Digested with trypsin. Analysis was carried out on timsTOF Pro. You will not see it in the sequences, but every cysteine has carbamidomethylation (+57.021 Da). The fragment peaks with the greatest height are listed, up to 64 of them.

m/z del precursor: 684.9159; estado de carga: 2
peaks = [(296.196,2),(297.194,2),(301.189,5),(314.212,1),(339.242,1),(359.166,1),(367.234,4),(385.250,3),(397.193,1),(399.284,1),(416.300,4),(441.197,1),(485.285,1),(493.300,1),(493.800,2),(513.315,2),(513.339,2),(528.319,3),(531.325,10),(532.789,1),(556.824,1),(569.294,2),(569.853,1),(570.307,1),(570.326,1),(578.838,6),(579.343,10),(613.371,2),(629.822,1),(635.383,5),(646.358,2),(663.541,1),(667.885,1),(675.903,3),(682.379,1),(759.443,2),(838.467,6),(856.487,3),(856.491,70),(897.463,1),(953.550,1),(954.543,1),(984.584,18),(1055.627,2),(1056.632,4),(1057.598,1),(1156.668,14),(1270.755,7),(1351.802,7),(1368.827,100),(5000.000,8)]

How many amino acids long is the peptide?
The peptide has 12 residues.

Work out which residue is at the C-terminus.
Arginine [R].

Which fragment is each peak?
{"y3": 416.300, "y4": 531.325, "y5": 646.358, "y6": 759.443, "y7": 856.487, "y8": 984.584, "y9": 1055.627, "y9^2": 528.319, "y10": 1156.668, "y10^2": 578.838, "y11^2": 635.383, "b3": 314.212, "b4": 385.250, "b5": 513.339, "b9": 953.550, "y4-H2O": 513.315, "y7-H2O": 838.467, "y10-NH3^2": 570.326, "b3-H2O": 296.196, "b4-H2O": 367.234, "p-H2O^2": 675.903, "p": 1368.827, "int. AKP": 297.194, "int. TAK": 301.189, "int. KPL": 339.242, "int. PLDDK": 569.294, "int. PLDDKL": 682.379}

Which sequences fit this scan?
VITAKPLDDKLR
Estimated probability: 0.99

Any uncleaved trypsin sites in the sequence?
The missed-cleavage count is 1, with no cut after K10.

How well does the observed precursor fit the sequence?
Calculated m/z: 684.9141; error: +2.6 ppm.

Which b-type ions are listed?
b3, b4, b5 and b9.

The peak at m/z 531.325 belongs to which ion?
For m/z 531.325, the assignment is y4: the last 4 residues (DKLR), charge 1+.